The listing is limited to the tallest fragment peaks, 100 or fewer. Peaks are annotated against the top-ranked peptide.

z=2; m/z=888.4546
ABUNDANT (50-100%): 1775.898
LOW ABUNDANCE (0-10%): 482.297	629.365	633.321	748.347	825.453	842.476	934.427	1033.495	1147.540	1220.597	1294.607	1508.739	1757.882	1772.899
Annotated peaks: 482.297: b4; 629.365: b5; 633.321: y6; 748.347: y7; 825.453: b7-NH3; 842.476: b7; 934.427: y8; 1033.495: y9; 1147.540: y10; 1294.607: y11; 1508.739: y12; 1775.898: precursor
What it could be:
- GPIK[hydroxyisobutyryl]FNVWDTAGQEK (confidence 90%)
Monoisotopic mass: 1774.8890 Da
Intensity explained: 93%
Observed mass: 1774.895 Da

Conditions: The sample was obtained from Mus musculus. Recorded for this sample: material: kidney. Enzyme: trypsin. Instrument of acquisition: timsTOF Pro. Fragments with a clear isotope pattern were recalculated as singly charged ions.